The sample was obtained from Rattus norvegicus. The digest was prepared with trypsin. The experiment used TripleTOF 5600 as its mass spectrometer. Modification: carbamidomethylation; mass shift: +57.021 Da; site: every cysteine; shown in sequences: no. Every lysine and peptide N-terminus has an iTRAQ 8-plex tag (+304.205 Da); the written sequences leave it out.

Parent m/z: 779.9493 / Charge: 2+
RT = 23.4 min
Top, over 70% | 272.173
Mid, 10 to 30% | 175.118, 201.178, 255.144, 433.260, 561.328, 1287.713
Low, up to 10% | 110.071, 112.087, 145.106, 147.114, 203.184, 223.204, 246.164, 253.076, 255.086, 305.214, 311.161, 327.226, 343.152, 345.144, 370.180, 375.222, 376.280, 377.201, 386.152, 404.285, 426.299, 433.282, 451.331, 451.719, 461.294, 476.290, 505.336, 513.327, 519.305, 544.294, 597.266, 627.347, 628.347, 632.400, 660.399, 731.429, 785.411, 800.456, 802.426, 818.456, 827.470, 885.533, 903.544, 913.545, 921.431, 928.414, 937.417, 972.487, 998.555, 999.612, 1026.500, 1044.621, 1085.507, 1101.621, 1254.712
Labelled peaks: y1 (175.118), y2 (272.173), y6 (628.347), y10 (998.555), b2 (561.328), b3 (660.399), b4 (731.429), b5 (818.456), b7 (1044.621), b10 (1287.713), y2-NH3 (255.144), b2-NH3 (544.294), b5-H2O (800.456), b6-H2O (913.545), a3 (632.400), imm. R-NH3 (112.087)
Assignment: QQVASLIGADPR, probability 0.99
PTMs: only the fixed ones
Molecular formula: C60[13C]7H115N20[15N]O21
Theoretical neutral mass: 1557.8782 Da
Precursor error: +3.8 ppm
Share of listed intensity explained: 53%
Bond coverage: 8 of 11
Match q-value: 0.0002
Source protein: Cysteine desulfurase (Nfs1, Q99P39)
Residues: 102-113
Organism: Rattus norvegicus
Order taken from the database: Q1-Q2, G8-D10